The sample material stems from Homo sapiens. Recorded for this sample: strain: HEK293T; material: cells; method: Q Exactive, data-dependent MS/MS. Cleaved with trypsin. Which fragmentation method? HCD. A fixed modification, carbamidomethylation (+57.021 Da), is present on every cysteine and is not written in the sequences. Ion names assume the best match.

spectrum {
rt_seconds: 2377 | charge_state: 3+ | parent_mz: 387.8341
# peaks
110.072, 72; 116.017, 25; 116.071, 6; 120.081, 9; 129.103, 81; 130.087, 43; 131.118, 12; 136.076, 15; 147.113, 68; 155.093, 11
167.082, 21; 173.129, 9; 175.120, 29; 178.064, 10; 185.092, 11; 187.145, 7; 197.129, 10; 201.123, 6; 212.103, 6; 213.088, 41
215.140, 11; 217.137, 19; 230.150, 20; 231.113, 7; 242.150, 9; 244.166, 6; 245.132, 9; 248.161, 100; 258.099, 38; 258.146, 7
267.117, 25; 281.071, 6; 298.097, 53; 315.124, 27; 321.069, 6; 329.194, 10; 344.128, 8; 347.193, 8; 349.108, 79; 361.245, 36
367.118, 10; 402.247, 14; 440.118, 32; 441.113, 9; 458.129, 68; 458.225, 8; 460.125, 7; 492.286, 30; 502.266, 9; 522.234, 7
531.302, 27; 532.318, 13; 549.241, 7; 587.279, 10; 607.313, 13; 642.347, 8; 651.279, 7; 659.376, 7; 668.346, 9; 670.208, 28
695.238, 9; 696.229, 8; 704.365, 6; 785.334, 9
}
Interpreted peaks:
y1 +K 147.113
y2 +T 248.161
y3 +I 361.245
y4 +M 492.286
y5 +D 607.313
y6 +P 704.365
b2 +HC 298.097
b3 +C 458.129
b5 +PD 670.208
y1-H2O 129.103
y1-NH3 130.087
y2-H2O 230.150
y2-NH3^2+ 116.071
b3-H2O 440.118
internal PD-CO 185.092
internal IT-CO 187.145
internal IT-H2O 197.129
internal PD 213.088
internal IT 215.140
internal MI-CO 217.137
internal MI 245.132
internal CC 321.069
internal PDM 344.128
immonium H 110.072
Candidates:
#1 HCCPDMITK (prob. 99%)
PTMs: only the fixed ones
Chemical formula: C46H76N14O15S3
Calculated mass: 1160.4777 Da
Explained intensity: 58%
Bonds covered: 7 of 8
Protein: Zinc finger protein 280C (ZNF280C, Q8ND82)
Residues: 258-266
Organism: Homo sapiens
Order not fixed by the main ion series: H1-C2